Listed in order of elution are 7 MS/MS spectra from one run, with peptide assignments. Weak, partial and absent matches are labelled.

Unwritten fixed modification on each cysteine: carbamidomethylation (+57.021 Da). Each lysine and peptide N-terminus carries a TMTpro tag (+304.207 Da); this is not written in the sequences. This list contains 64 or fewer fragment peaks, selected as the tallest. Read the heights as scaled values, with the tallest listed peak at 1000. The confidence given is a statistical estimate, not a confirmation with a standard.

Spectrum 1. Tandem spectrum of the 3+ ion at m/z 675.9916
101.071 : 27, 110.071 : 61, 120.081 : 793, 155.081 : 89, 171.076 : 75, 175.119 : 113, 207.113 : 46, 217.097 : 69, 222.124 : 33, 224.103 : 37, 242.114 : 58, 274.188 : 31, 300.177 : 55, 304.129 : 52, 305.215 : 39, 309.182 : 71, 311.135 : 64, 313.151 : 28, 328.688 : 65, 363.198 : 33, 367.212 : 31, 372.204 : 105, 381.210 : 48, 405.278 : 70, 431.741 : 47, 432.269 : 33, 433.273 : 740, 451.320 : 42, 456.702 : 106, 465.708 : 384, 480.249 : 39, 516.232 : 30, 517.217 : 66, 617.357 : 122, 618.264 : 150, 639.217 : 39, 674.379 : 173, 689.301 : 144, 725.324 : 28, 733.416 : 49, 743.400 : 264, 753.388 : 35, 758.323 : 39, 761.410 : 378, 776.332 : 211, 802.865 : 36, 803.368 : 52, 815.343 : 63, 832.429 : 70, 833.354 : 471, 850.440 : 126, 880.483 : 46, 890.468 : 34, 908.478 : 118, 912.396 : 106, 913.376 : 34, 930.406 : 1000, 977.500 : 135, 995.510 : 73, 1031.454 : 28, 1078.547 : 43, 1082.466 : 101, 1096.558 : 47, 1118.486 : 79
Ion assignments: 930.41 -> y8 | 120.08 -> immonium F | 433.27 -> b1 | 833.35 -> y7 | 465.71 -> y8++ | 761.41 -> b5 | 743.40 -> b5-H2O | 776.33 -> y6 | 674.38 -> b4 | 618.26 -> y4 | 689.30 -> y5 | 977.50 -> b7-H2O | 617.36 -> b3 | 908.48 -> b6 | 175.12 -> y1 | 456.70 -> y8-H2O++ | 912.40 -> y8-H2O | 155.08 -> PG internal | 1118.49 -> y10 | 995.51 -> b7 | 405.28 -> a1 | 517.22 -> y3 | 815.34 -> y7-H2O | 242.11 -> PSG internal | 733.42 -> a5 | 1096.56 -> b8 | 880.48 -> a6 | 1078.55 -> b8-H2O | 758.32 -> y6-H2O | 305.22 -> intact tag | 224.10 -> PSG-H2O internal | 890.47 -> b6-H2O | 913.38 -> y8-NH3 | 274.19 -> y2 | 516.23 -> y9++ | 313.15 -> PGSA internal | 1031.45 -> y9 | 101.07 -> immonium Q
Top hit: QPSGSFSTPGSATY[Phospho]VR, 99%
Modifications: phosphorylation on Y14
Formula: C79[13C]7H134N21[15N]2O31P
Neutral mass: 2024.953 Da
Order not shown by the fragments: P2-S3

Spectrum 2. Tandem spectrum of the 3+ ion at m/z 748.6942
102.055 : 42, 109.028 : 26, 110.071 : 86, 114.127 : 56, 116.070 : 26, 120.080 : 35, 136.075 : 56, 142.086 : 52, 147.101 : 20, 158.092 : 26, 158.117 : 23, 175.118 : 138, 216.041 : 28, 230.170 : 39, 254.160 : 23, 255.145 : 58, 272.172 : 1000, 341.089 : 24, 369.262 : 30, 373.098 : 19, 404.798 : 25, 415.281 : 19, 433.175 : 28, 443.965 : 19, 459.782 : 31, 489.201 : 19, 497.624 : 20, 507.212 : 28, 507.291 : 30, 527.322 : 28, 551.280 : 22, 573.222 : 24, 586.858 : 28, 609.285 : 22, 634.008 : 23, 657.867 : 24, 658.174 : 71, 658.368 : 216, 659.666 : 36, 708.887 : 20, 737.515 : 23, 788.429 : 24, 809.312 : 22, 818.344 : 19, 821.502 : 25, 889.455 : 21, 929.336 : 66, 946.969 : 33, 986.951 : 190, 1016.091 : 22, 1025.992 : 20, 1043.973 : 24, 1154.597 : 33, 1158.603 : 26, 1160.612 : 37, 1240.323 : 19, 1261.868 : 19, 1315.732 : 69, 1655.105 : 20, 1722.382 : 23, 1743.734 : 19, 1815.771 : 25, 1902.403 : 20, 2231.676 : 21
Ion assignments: 272.17 -> y2 | 658.37 -> b6++ | 986.95 -> b11++ | 175.12 -> y1 | 658.17 -> PY[Phospho]SDD internal | 1315.73 -> b6 | 929.34 -> y7 | 255.15 -> y2-NH3 | 136.08 -> immonium Y | 120.08 -> immonium F | 369.26 -> b1++ | 216.04 -> immonium Y(ph) | 527.32 -> b4++ | 158.09 -> y1-NH3 | 341.09 -> PY[Phospho] internal | 737.52 -> b1 | 254.16 -> y2-H2O
Top hit: KVGCFDPY[Phospho]SDDPR, 85%
Modifications: phosphorylation on Y8
Formula: C83[13C]14H149N20[15N]4O32PS
Neutral mass: 2243.061 Da
Order not shown by the fragments: V2-C4, F5-D6, P7-D11

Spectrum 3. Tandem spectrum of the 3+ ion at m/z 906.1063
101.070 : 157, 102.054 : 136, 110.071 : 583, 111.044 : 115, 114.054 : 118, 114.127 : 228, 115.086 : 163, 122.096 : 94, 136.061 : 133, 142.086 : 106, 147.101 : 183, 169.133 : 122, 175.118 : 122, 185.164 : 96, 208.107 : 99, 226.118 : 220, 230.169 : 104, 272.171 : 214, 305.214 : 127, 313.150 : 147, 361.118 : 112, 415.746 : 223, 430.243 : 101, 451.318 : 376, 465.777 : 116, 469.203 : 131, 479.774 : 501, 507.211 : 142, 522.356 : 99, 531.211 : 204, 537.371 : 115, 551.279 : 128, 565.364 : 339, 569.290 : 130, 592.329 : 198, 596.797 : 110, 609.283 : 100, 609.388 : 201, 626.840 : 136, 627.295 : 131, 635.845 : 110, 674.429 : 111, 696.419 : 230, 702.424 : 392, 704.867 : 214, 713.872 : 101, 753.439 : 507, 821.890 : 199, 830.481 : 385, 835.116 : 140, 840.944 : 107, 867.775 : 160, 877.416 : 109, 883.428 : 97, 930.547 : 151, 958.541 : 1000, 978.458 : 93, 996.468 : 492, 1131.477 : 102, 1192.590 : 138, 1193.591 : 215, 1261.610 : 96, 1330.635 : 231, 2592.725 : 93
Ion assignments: 958.54 -> b5 | 110.07 -> immonium H | 753.44 -> y5 | 479.77 -> b5++ | 996.47 -> y6 | 702.42 -> b3 | 830.48 -> b4 | 451.32 -> y1 | 565.36 -> b2 | 696.42 -> y4 | 415.75 -> b4++ | 226.12 -> QP internal | 609.39 -> y3 | 592.33 -> b7++ | 101.07 -> immonium Q | 930.55 -> a5 | 313.15 -> PQS internal | 1192.59 -> y8 | 626.84 -> b8-H2O++ | 305.21 -> intact tag | 537.37 -> a2 | 674.43 -> a3 | 596.80 -> y8++ | 635.85 -> b8++ | 713.87 -> b10-H3PO4++ | 522.36 -> y2 | 1261.61 -> y9-H3PO4 | 978.46 -> y6-H2O
Top hit: FIHQQPQSSS[Phospho]PVY[Phospho]GSSAK, 80% / FIHQQPQS[Phospho]SSPVY[Phospho]GSSAK, 10% / FIHQQPQSS[Phospho]SPVY[Phospho]GSSAK, 5%
The doubt is over which residue is modified.
Neutral mass: 2715.297 Da

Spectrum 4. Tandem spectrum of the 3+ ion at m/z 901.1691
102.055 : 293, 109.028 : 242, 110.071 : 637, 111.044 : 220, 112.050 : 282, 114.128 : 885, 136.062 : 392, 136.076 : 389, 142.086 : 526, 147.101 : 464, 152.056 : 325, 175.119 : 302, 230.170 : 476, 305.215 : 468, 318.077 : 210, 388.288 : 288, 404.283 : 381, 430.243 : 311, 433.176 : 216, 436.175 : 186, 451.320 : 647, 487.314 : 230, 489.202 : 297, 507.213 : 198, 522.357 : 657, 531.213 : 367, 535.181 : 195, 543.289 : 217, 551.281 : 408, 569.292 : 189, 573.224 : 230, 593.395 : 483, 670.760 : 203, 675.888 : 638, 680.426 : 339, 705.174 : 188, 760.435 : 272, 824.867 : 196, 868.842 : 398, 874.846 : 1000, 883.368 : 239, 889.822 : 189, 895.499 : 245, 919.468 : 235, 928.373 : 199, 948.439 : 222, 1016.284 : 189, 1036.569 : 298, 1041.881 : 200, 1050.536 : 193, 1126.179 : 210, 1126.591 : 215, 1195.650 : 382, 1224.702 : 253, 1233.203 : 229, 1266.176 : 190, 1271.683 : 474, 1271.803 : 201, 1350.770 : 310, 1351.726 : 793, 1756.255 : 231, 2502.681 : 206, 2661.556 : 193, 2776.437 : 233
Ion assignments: 1351.73 -> y10 | 522.36 -> y2 | 451.32 -> y1 | 675.89 -> b6++ | 593.40 -> y3 | 305.22 -> intact tag | 136.08 -> immonium Y | 404.28 -> b1 | 680.43 -> y4 | 1350.77 -> b6 | 1036.57 -> y7 | 895.50 -> prec-NH3+++
Top hit: VY[Phospho]GTIKPAFNQNSAAK, 90%
Modifications: phosphorylation on Y2
Formula: C101[13C]21H197N24[15N]6O35P
Neutral mass: 2700.485 Da
Order not shown by the fragments: Y2-K6, P7-F9, N10-N12

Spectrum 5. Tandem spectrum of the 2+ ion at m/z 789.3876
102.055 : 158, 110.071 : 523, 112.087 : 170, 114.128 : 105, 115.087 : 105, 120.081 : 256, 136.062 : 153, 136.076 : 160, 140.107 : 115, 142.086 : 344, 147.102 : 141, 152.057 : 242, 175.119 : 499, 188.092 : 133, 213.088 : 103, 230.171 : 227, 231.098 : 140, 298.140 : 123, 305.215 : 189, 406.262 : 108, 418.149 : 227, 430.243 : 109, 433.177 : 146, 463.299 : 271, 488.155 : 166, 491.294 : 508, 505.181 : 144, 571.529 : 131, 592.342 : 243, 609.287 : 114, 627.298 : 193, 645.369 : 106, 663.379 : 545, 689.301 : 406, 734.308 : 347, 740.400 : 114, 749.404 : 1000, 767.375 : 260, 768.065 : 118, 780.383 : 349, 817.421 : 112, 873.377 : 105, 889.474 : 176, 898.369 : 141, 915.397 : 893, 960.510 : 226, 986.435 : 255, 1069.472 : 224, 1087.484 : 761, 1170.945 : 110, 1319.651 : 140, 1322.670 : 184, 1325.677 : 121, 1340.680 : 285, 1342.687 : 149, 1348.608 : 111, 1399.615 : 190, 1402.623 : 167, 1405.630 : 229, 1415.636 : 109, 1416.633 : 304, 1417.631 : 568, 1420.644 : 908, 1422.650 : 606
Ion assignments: 915.40 -> y7 | 1087.48 -> y9 | 663.38 -> b3 | 491.29 -> b1 | 175.12 -> y1 | 689.30 -> y5 | 780.38 -> prec-H2O++ | 463.30 -> a1 | 986.44 -> y8 | 592.34 -> b2 | 418.15 -> y2 | 960.51 -> b6 | 1069.47 -> y9-H2O | 305.22 -> intact tag | 889.47 -> b5 | 112.09 -> immonium R-NH3 | 488.16 -> y3-NH3 | 136.08 -> immonium Y | 102.06 -> immonium E | 505.18 -> y3 | 898.37 -> y7-NH3 | 298.14 -> APE internal | 740.40 -> prec-H3PO4++ | 645.37 -> b3-H2O
Top hit: WTAPEAISY[Phospho]R, 99%
Modifications: phosphorylation on Y9
Formula: C63[13C]7H106N15[15N]2O22P
Neutral mass: 1576.761 Da
Order not shown by the fragments: P4-E5

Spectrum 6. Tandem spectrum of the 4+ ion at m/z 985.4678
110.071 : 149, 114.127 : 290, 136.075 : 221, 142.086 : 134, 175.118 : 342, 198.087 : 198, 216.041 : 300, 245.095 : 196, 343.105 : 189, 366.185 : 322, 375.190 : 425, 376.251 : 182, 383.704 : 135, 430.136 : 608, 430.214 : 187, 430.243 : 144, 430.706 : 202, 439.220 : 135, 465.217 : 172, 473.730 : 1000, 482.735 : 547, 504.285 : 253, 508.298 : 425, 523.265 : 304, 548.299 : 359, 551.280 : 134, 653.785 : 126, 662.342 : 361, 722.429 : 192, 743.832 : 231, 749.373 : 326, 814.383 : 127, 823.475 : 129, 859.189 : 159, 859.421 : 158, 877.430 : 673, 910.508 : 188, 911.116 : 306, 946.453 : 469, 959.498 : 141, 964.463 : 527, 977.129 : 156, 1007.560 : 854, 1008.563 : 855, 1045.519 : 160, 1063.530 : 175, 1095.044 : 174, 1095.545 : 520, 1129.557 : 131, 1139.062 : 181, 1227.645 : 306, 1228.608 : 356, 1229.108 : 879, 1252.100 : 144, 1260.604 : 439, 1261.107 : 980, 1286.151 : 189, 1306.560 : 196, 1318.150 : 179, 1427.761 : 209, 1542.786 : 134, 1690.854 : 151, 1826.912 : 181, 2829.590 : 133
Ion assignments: 1261.11 -> y23++ 13C | 1229.11 -> y23-CH4SO++ 13C | 1008.56 -> y9 13C | 1007.56 -> y9 | 877.43 -> b6 | 430.14 -> SVY[Phospho] internal | 964.46 -> b7 | 946.45 -> b7-H2O | 1260.60 -> y23++ | 508.30 -> y4 | 662.34 -> b4 | 548.30 -> b3 | 1228.61 -> y23-CH4SO++ | 175.12 -> y1 | 749.37 -> b5 | 1227.65 -> y11 | 216.04 -> immonium Y(ph) | 504.29 -> y9++ | 136.08 -> immonium Y | 1427.76 -> y13 | 245.10 -> PM[Oxidation] internal | 1306.56 -> b9 | 722.43 -> y6 | 343.11 -> VY[Phospho] internal | 910.51 -> y8 | 376.25 -> b1 | 1826.91 -> y16 | 1063.53 -> b8 | 1095.04 -> y20++ | 1045.52 -> b8-H2O | 859.42 -> b6-H2O | 110.07 -> immonium H | 1252.10 -> y23-NH3++ | 1542.79 -> y14 | 1129.56 -> y21-H2O++ | 823.48 -> y7
Top hit: AGDNSQSVY[Phospho]IPM[Oxidation]SPGAHHFDSLGYPSTTLPVHR, 95%
Modifications: phosphorylation on Y9 and oxidation on M12
Formula: C164[13C]7H258N45[15N]2O56PS
Neutral mass: 3937.842 Da
Order not shown by the fragments: G2-D3, P11-S13, P14-H17, H18-F19, S21-L22, G23-Y24, T28-L29, P30-H32

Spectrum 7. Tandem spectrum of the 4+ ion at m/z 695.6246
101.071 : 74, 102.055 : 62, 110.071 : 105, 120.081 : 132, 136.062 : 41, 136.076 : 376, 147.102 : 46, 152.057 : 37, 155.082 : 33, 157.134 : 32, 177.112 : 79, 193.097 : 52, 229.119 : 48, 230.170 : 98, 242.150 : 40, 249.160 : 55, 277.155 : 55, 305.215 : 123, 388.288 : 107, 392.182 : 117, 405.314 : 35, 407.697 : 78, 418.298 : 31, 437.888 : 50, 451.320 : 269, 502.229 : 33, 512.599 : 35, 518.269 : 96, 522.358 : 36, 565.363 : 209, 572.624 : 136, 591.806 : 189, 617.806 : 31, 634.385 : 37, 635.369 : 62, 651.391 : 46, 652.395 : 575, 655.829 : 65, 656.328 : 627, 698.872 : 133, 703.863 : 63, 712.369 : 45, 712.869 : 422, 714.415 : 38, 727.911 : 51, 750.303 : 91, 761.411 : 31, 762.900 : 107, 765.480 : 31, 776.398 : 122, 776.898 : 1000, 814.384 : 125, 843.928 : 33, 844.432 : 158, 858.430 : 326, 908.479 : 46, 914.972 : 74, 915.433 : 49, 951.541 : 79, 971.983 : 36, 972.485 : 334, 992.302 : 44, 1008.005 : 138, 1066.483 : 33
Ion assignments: 776.90 -> b7++ | 656.33 -> b5++ | 652.40 -> y3 | 712.87 -> b6++ | 136.08 -> immonium Y | 972.49 -> b10++ | 858.43 -> b8++ | 451.32 -> y1 | 565.36 -> y2 | 591.81 -> b4++ | 1008.01 -> b11++ | 305.22 -> intact tag | 392.18 -> YID internal | 750.30 -> b3 | 951.54 -> y6 | 101.07 -> immonium Q | 914.97 -> b9++ | 703.86 -> b6-H2O++ | 102.06 -> immonium E | 635.37 -> y3-NH3 | 249.16 -> YI-CO internal | 277.16 -> YI internal | 229.12 -> ID internal | 242.15 -> LQ internal | 634.39 -> y3-H2O | 765.48 -> y4
Top hit: Y[Phospho]SDKELQYIDAISNK, 99%
Modifications: phosphorylation on Y1
Formula: C103[13C]21H199N22[15N]6O40P
Neutral mass: 2778.469 Da
Order not shown by the fragments: Y1-D3

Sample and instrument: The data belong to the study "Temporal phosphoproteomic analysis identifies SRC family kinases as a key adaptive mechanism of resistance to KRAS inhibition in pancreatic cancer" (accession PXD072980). Taxonomy: Homo sapiens. The study asks how KRAS-mutant pancreatic cancer cells adapt to (K)RAS inhibitors, using temporal phosphotyrosine profiling after treatment of cell lines and patient-derived models. Treatment time points are multiplexed with TMT, so each run holds several conditions of one model. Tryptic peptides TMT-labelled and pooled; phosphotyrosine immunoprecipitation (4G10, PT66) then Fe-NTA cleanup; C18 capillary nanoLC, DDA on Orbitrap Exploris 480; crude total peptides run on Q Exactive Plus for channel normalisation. Experimental condition: material: pancreatic cancer cells. The protease here was trypsin. Instrument: Orbitrap Exploris 480; fragmentation: HCD.